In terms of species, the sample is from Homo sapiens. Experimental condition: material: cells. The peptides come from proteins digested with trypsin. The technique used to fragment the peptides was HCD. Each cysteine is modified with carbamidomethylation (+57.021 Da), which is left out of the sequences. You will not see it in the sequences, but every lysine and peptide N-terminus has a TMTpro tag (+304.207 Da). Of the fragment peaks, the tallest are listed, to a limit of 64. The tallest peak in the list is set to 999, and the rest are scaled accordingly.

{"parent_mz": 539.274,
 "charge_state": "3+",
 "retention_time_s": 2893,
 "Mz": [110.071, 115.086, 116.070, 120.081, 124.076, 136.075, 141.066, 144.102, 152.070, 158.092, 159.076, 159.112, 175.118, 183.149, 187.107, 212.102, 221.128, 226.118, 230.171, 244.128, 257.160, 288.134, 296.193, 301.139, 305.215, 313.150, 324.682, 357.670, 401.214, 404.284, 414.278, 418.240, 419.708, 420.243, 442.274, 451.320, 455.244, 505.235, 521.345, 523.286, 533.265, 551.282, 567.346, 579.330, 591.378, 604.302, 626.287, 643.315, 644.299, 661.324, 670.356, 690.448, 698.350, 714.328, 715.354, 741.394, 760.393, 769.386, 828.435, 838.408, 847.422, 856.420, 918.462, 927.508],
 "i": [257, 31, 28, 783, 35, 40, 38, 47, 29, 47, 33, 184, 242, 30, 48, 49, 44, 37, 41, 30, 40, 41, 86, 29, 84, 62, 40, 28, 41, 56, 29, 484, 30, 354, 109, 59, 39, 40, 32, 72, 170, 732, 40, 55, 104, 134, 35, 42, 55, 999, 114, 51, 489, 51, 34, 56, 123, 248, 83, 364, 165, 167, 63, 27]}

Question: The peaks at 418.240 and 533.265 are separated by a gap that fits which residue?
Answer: The gap equals 115.025 and corresponds to aspartate (D), which has a residue mass of 115.027.

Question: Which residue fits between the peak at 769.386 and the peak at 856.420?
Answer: The gap comes to 87.034. The residue that fits is serine (S), residue mass 87.032.

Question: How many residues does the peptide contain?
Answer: 13 amino acid residues.

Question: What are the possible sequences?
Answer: DMFASVGADGSVR
Estimated probability: 0.99
Next best: nothing close

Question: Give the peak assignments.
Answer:
120.081: Imm-F
141.066: internal AS-H2O
158.092: y1-NH3
159.076: internal AS
159.112: internal SV-CO
175.118: y1
187.107: internal SV
226.118: internal SVG-H2O
244.128: internal SVG
257.160: y2-NH3
305.215: intact tag
401.214: y4-NH3
418.240: y4
420.243: b1
523.286: a2
533.265: y5
551.282: b2
604.302: y6
643.315: y7-H2O
644.299: y7-NH3
661.324: y7
670.356: a3
698.350: b3
741.394: a4
760.393: y8
769.386: b4
838.408: b5-H2O
847.422: y9
856.420: b5
918.462: y10

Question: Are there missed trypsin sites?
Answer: Zero missed sites.

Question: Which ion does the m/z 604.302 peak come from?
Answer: mz=604.302; ion=y6; description=the last 6 residues (ADGSVR), charge 1+

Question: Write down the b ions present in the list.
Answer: b1, b2, b3, b4 and b5.

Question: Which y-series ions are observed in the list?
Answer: y1, y4, y5, y6, y7, y8, y9 and y10.